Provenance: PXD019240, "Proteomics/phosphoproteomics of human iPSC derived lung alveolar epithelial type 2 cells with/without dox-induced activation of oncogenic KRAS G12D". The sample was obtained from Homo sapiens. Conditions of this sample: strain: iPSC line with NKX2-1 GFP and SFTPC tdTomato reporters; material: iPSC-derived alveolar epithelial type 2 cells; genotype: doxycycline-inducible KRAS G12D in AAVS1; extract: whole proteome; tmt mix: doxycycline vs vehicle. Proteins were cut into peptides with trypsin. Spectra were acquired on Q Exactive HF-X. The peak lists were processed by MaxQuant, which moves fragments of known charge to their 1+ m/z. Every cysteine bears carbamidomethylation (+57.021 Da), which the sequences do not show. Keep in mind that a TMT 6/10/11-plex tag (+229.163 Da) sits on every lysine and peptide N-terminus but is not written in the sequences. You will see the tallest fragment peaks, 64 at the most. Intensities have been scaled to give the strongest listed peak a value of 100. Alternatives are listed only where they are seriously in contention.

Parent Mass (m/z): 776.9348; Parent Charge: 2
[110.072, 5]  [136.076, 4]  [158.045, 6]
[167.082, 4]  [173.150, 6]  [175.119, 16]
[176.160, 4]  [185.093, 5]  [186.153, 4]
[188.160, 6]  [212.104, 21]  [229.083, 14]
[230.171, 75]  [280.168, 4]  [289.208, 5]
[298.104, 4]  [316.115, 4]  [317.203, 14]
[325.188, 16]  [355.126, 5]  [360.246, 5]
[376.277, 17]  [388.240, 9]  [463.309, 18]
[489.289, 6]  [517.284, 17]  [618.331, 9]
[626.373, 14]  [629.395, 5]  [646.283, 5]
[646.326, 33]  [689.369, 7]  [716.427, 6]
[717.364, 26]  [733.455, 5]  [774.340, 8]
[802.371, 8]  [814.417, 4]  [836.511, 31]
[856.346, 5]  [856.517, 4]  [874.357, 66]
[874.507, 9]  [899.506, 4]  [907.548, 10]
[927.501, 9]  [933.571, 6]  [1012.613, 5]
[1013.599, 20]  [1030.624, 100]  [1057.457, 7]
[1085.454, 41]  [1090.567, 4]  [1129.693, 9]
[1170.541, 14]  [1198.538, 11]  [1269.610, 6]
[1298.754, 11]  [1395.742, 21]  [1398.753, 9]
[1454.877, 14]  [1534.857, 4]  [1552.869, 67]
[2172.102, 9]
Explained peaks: 376.28 (y1 +K), 463.31 (y2 +S), 626.37 (y3 +Y), 836.51 (y5 +PL), 907.55 (y6 +A), 317.20 (b1 +S), 388.24 (b2 +A), 517.28 (b3 +E), 646.33 (b4 +E), 717.36 (b5 +A), 814.42 (b6 +P), 927.50 (b7 +L), 1090.57 (b8 +Y), 289.21 (a1), 360.25 (a2), 489.29 (a3), 618.33 (a4), 689.37 (a5), 899.51 (a7), 1552.87 (precursor), 136.08 (immonium Y), 230.17 (tag ion)
Putative peptide: SAEEAPLYSK
Assignment confidence: 0.99
Molecular formula: C64[13C]8H115N13[15N]2O22; Calculated mass: 1551.8550 Da; Bonds covered: 9 of 9; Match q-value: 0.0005; Measured neutral mass: 1551.855 Da